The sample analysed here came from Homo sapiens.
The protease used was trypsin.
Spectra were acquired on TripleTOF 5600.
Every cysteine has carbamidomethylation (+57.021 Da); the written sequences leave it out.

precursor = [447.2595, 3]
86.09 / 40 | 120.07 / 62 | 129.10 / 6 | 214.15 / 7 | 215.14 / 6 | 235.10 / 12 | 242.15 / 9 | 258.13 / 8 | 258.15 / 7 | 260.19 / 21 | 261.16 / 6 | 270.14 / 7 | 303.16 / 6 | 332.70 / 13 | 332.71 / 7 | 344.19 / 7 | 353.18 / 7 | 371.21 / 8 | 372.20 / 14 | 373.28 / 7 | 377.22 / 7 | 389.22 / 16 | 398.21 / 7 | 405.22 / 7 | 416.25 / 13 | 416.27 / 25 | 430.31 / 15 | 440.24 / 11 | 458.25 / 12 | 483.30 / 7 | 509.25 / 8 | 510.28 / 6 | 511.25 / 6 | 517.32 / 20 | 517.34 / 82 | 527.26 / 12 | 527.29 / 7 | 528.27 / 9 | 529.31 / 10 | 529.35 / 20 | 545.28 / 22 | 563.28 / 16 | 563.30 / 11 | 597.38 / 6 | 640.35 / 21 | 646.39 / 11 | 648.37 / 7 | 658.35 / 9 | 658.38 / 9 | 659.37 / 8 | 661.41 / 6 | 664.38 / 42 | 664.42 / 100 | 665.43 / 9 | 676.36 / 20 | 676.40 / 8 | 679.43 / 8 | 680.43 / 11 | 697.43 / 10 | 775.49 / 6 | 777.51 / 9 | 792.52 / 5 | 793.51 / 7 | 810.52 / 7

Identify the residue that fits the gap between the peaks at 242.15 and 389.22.
The residue matching the gap of 147.07 is phenylalanine (F), residue mass 147.07.

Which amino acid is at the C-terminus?
Lysine, K.

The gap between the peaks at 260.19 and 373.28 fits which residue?
A residue mass of 113.08, that of leucine or isoleucine (L/I), matches the observed gap of 113.09.

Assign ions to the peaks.
260.19: y2 | 373.28: y3 | 430.31: y4 | 517.34: y5 | 332.70: y6(2+) | 242.15: b2 | 389.22: b3 | 563.28: b5 | 676.36: b6 | 646.39: y6-H2O | 371.21: b3-H2O | 372.20: b3-NH3 | 458.25: b4-H2O | 545.28: b5-H2O | 658.35: b6-H2O | 214.15: a2 | 648.37: a6

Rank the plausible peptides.
QLFSSLFSGILK
Confidence: 0.90

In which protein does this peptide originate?
DNA-dependent protein kinase catalytic subunit (PRKDC, P78527), residues 2807 to 2818.

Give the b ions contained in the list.
b2, b3, b5 and b6.